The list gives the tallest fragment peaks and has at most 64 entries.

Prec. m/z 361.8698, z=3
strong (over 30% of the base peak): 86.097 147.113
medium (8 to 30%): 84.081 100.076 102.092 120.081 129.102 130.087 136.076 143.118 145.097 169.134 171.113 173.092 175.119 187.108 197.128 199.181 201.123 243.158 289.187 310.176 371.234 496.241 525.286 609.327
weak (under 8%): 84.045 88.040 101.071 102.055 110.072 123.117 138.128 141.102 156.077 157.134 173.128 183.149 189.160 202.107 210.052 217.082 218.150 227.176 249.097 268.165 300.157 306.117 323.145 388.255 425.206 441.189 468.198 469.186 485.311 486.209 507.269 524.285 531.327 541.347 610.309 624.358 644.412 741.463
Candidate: QHGYIPVAAK - 0.99
Calculated monoisotopic mass: 1082.5873 Da; Precursor mass error: +0.3 ppm; Explained intensity: 57%; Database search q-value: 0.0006; Protein match: ZM domain-containing protein (hpo-34, K8FDY0); Taxon: Caenorhabditis elegans; Neutral mass: 1082.588 Da; Order taken from the database: Q1-G3
Annotated peaks:
84.045,immonium Q-NH3
84.081,immonium K-NH3
86.097,immonium L/I
101.071,a1
110.072,immonium H
129.102,y1-H2O
130.087,y1-NH3
136.076,immonium Y
143.118,int. VA-CO
145.097,y3++
147.113,y1
169.134,int. PV-CO
171.113,int. VA
197.128,int. PV
201.123,y2-NH3
218.150,y2
243.158,y5++
249.097,b2-NH3
268.165,int. PVA
289.187,y3
306.117,b3-NH3
323.145,b3
388.255,y4
468.198,b4-H2O
469.186,b4-NH3
485.311,y5
486.209,b4

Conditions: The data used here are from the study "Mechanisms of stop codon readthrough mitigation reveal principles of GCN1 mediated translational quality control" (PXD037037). The study's record names Caenorhabditis elegans and Homo sapiens. Protein cleavage by trypsin. Instrument = Q Exactive HF; fragmentation = HCD.